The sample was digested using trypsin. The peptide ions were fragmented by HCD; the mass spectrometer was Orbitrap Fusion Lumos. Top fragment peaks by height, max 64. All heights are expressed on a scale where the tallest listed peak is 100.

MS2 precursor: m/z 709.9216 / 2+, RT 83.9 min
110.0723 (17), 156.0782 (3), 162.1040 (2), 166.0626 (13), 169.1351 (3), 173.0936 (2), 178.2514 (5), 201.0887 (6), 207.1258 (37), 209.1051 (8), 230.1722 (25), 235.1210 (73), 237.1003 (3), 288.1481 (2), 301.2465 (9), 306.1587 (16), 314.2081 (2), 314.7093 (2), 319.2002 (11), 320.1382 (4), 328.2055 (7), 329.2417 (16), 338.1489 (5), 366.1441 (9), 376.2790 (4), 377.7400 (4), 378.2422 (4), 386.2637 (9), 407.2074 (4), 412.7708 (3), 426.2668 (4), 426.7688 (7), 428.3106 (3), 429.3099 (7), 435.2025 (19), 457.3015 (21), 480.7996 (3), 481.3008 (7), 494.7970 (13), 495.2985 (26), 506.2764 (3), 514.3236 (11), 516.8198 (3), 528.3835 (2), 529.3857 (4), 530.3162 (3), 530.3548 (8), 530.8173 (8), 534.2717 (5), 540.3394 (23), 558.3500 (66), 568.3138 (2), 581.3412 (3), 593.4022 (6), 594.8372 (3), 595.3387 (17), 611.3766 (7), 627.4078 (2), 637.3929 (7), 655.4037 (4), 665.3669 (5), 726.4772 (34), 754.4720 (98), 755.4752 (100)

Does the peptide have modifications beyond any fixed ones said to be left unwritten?
Yes, report a TMT 6/10/11-plex tag on the N-terminus.

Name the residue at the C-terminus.
Leucine or isoleucine (L/I).

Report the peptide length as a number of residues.
12 residues in total.

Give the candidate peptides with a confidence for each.
[TMT6plex]-VGATPVPHAEVL [99%]

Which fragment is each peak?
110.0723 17 imm H
156.0782 3 unknown
162.1040 2 unknown
166.0626 13 unknown
169.1351 3 unknown
173.0936 2 unknown
178.2514 5 unknown
201.0887 6 unknown
207.1258 37 unknown
209.1051 8 unknown
230.1722 25 tag ion
235.1210 73 unknown
237.1003 3 unknown
288.1481 2 unknown
301.2465 9 a1
306.1587 16 internal PHA
314.2081 2 unknown
314.7093 2 unknown
319.2002 11 unknown
320.1382 4 internal HAE-18
328.2055 7 unknown
329.2417 16 b1
338.1489 5 internal HAE
366.1441 9 unknown
376.2790 4 unknown
377.7400 4 unknown
378.2422 4 unknown
386.2637 9 b2
407.2074 4 unknown
412.7708 3 unknown
426.2668 4 unknown
426.7688 7 unknown
428.3106 3 unknown
429.3099 7 a3
435.2025 19 internal PHAE
457.3015 21 b3
480.7996 3 unknown
481.3008 7 unknown
494.7970 13 b8^2
495.2985 26 unknown
506.2764 3 unknown
514.3236 11 unknown
516.8198 3 unknown
528.3835 2 unknown
529.3857 4 unknown
530.3162 3 b9^2
530.3548 8 a4
530.8173 8 unknown
534.2717 5 internal PHAEV
540.3394 23 b4-18
558.3500 66 b4
568.3138 2 y5
581.3412 3 unknown
593.4022 6 unknown
594.8372 3 b10^2
595.3387 17 unknown
611.3766 7 unknown
627.4078 2 a5
637.3929 7 b5-18
655.4037 4 b5
665.3669 5 y6
726.4772 34 a6
754.4720 98 b6
755.4752 100 unknown

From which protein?
Lipoprotein (Dhaf_1485, B8FP12), residues 47 to 58.

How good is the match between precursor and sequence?
Theoretical m/z = 709.9139, thus error = +10.9 ppm.

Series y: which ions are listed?
y5 and y6.

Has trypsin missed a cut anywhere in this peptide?
No missed cleavages.